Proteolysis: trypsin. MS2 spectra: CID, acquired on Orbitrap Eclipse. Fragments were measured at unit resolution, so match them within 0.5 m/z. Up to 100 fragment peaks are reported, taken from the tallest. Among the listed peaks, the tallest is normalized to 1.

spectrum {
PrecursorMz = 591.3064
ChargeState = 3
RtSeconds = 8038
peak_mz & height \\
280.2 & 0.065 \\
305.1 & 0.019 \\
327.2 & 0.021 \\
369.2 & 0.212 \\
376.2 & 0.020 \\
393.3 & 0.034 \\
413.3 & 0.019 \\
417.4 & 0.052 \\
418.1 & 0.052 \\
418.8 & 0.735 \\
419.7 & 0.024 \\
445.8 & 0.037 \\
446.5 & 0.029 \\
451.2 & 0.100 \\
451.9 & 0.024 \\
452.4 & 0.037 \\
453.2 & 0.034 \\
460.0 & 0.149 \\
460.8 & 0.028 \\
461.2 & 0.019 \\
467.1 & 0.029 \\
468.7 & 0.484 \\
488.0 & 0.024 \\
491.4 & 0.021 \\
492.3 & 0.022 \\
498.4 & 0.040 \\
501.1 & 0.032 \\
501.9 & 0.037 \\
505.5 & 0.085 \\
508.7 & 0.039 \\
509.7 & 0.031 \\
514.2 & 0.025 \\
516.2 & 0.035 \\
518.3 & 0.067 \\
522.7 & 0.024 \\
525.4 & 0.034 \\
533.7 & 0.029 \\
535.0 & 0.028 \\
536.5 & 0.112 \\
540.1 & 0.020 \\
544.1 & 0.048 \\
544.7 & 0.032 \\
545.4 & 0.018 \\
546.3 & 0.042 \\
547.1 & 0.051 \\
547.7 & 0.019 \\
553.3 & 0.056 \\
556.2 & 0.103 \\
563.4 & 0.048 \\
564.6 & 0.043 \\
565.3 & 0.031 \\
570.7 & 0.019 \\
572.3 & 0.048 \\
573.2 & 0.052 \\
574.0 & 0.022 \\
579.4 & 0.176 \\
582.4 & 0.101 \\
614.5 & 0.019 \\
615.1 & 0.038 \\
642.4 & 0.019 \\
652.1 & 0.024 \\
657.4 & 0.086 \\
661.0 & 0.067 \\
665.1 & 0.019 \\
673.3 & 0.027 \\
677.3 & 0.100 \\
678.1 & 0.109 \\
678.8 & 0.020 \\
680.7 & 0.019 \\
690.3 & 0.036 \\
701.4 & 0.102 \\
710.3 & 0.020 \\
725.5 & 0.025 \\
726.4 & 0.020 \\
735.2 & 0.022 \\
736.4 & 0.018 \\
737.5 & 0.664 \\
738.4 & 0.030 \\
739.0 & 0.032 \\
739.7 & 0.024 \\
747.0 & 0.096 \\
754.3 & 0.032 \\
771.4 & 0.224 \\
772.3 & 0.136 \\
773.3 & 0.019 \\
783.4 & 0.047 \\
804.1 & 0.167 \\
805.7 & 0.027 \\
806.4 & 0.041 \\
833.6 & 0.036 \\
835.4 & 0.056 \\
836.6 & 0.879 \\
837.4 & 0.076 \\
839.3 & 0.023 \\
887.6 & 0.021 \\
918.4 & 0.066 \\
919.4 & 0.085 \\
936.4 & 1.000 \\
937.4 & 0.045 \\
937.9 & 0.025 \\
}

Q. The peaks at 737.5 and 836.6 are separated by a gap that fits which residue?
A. The interval measures 99.1 and matches valine (V), residue mass 99.1.

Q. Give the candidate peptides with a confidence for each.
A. (+304.21)-ITAFVPNDGC(+57.02)LNF
Certainty: near certain, 99%

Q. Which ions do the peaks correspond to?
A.
936.4 → y8
836.6 → b5
418.8 → b5^2+
737.5 → b4
369.2 → b4^2+
804.1 → b12^2+
747.0 → b11^2+
919.4 → y8-NH3
837.4 → b5 iso1
280.2 → y2
553.3 → y4
937.4 → y8 iso1
393.3 → y3
738.4 → b4 iso1
839.3 → y7